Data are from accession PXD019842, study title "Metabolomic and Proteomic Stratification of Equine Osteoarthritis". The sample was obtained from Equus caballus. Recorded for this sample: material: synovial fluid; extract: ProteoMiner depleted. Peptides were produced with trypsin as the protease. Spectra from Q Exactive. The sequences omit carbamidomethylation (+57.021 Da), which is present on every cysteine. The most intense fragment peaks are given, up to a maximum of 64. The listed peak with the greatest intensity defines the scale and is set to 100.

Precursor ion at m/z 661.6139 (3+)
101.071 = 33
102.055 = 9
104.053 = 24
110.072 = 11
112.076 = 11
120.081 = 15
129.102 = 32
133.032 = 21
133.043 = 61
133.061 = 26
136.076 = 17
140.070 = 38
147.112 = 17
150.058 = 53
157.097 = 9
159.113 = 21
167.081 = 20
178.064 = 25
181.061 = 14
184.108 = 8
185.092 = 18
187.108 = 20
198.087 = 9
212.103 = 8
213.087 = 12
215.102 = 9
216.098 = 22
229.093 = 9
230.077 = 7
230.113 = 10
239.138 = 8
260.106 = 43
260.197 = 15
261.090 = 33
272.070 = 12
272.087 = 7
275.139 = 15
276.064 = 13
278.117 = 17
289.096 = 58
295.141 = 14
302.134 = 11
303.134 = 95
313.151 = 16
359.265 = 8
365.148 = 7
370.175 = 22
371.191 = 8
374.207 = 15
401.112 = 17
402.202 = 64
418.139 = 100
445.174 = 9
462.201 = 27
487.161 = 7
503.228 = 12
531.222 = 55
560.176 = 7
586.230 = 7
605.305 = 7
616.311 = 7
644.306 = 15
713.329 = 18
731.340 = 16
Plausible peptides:
1. CQEILSVDCSTNNPSQM | 99%
Mods: only the fixed ones
Mass error: +1.0 ppm
Share of listed intensity explained: 49%
Bond coverage: 9 of 16
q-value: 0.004
From protein: Clusterin (CLU, Q29482)
Protein positions: 305-321
Neutral mass: 1981.820 Da
Ion assignments:
101.071 = 33 <Imm-Q>
102.055 = 9 <Imm-E>
104.053 = 24 <Imm-M>
110.072 = 11 <?>
112.076 = 11 <?>
120.081 = 15 <?>
129.102 = 32 <?>
133.032 = 21 <?>
133.043 = 61 <a1>
133.061 = 26 <?>
136.076 = 17 <?>
140.070 = 38 <?>
147.112 = 17 <?>
150.058 = 53 <y1>
157.097 = 9 <?>
159.113 = 21 <?>
167.081 = 20 <?>
178.064 = 25 <?>
181.061 = 14 <?>
184.108 = 8 <?>
185.092 = 18 <?>
187.108 = 20 <?>
198.087 = 9 <?>
212.103 = 8 <?>
213.087 = 12 <?>
215.102 = 9 <?>
216.098 = 22 <?>
229.093 = 9 <?>
230.077 = 7 <?>
230.113 = 10 <?>
239.138 = 8 <?>
260.106 = 43 <y2-H2O>
260.197 = 15 <?>
261.090 = 33 <y2-NH3>
272.070 = 12 <b2-NH3>
272.087 = 7 <?>
275.139 = 15 <?>
276.064 = 13 <?>
278.117 = 17 <y2>
289.096 = 58 <b2>
295.141 = 14 <int(PSQ-H2O)>
302.134 = 11 <int(SVD)>
303.134 = 95 <?>
313.151 = 16 <int(PSQ)>
359.265 = 8 <?>
365.148 = 7 <y3>
370.175 = 22 <?>
371.191 = 8 <int(QEI)>
374.207 = 15 <?>
401.112 = 17 <b3-NH3>
402.202 = 64 <?>
418.139 = 100 <b3>
445.174 = 9 <y4-NH3>
462.201 = 27 <y4>
487.161 = 7 <?>
503.228 = 12 <a4>
531.222 = 55 <b4>
560.176 = 7 <?>
586.230 = 7 <?>
605.305 = 7 <?>
616.311 = 7 <a5>
644.306 = 15 <b5>
713.329 = 18 <b6-H2O>
731.340 = 16 <b6>